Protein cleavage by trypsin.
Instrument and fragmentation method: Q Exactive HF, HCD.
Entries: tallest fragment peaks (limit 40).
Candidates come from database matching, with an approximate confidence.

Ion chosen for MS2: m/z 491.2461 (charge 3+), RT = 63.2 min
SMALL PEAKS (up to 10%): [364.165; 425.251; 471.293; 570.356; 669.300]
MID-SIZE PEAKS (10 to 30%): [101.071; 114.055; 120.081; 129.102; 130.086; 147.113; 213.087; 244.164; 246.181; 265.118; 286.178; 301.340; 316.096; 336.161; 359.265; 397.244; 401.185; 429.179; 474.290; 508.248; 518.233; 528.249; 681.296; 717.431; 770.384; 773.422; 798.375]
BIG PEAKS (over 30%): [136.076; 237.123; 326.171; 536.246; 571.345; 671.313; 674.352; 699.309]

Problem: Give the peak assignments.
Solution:
ion	m/z
y1	147.11
y2	246.18
y3	359.27
y4	474.29
y5	571.35
y5++	286.18
y6	674.35
y7	773.42
b4	536.25
b5	699.31
b6	798.38
y1-H2O	129.10
y1-NH3	130.09
b4-H2O	518.23
b5-H2O	681.30
a4	508.25
a5	671.31
a6	770.38
PD internal	213.09
CPD internal	316.10
PDL internal	326.17
CPDL internal	429.18
immonium Y	136.08

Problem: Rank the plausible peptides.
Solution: ERYSYVCPDLVK
Chance of being right: 0.99
Lower-ranked matches: n/a

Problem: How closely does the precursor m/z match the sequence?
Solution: Referenced to the computed m/z of 491.2465, the error is -0.8 ppm.